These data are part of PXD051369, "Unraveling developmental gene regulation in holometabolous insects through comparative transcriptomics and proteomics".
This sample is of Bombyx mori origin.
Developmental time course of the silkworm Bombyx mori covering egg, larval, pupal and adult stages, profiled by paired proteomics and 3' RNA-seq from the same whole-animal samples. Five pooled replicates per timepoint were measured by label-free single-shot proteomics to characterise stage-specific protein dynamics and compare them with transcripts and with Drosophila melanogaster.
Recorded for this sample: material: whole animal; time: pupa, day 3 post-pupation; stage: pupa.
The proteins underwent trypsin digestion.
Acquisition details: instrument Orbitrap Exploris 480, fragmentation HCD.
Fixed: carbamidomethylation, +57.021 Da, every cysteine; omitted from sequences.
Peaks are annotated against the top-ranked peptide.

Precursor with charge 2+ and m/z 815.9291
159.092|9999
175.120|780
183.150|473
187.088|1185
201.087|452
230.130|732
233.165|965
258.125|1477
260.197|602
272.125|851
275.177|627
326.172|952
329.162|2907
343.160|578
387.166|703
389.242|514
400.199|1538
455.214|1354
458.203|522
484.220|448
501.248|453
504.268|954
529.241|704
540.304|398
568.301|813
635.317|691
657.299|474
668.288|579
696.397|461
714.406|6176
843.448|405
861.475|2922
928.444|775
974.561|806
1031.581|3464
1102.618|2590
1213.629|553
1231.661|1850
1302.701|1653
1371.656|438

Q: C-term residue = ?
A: K (lysine).

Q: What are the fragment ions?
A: 260.20 [y2 +LK] | 389.24 [y3 +E] | 504.27 [y4 +D] | 714.41 [y6 +PL] | 861.48 [y7 +F] | 974.56 [y8 +L] | 1031.58 [y9 +G] | 1102.62 [y10 +A] | 1231.66 [y11 +E] | 1302.70 [y12 +A] | 329.16 [b3 +AAW] | 400.20 [b4 +A] | 529.24 [b5 +E] | 657.30 [b7 +AG] | 1371.66 [b13] | 696.40 [y6-H2O] | 501.25 [a5] | 201.09 [int. AE] | 230.13 [int. AW-CO] | 258.13 [int. AW] | 272.13 [int. AEA] | 326.17 [int. PLD] | 387.17 [int. WAE] | 455.21 [int. PLDE] | 458.20 [int. AWAE] | 568.30 [int. PLDEL] | 159.09 [imm W]

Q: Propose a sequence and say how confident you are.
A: AAWAEAGLFPLDELK 0.99